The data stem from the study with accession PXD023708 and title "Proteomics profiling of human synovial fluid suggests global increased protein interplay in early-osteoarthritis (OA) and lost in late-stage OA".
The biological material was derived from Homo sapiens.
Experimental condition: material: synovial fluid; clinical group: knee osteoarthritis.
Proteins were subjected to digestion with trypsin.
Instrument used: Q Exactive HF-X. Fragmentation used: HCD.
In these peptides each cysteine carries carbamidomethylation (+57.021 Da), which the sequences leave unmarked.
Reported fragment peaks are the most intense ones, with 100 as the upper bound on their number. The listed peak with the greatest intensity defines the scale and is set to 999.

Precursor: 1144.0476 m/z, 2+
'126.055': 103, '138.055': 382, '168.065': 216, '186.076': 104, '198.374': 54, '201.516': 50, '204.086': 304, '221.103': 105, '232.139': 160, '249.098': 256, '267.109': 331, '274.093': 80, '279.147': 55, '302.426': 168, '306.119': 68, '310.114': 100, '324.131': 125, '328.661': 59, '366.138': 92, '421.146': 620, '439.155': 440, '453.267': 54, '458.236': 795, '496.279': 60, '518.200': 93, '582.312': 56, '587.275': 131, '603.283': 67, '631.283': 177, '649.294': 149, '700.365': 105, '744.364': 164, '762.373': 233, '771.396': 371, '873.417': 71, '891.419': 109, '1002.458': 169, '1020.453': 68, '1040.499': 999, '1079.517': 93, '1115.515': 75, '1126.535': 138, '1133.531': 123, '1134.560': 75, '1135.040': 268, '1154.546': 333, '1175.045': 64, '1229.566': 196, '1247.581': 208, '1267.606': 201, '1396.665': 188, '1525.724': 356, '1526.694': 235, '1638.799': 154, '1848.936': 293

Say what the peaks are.
y2 (232.14) | y4 (458.24) | y5 (587.28) | y6 (700.37) | y7 (771.40) | y10 (1040.50) | y11 (1154.55) | y12 (1267.61) | y13 (1396.67) | y14 (1525.72) | y15 (1638.80) | y17 (1848.94) | y20(2+) (1079.52) | b2 (267.11) | b3 (324.13) | b4 (439.16) | b6 (649.29) | b7 (762.37) | b8 (891.42) | b9 (1020.45) | b10 (1133.53) | b11 (1247.58) | b2-H2O (249.10) | b3-H2O (306.12) | b4-H2O (421.15) | b5-H2O (518.20) | b6-H2O (631.28) | b7-H2O (744.36) | b8-H2O (873.42) | b9-H2O (1002.46) | b10-H2O (1115.52) | b11-H2O (1229.57) | precursor-H2O(2+) (1135.04) | internal HGD (310.11) | internal PLIE (453.27) | internal PLIEE (582.31)

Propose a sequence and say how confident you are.
1. EHGDPLIEELNPGDALEPEGR	secure

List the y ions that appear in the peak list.
y2, y4, y5, y6, y7, y10, y11, y12, y13, y14, y15, y17 and y20.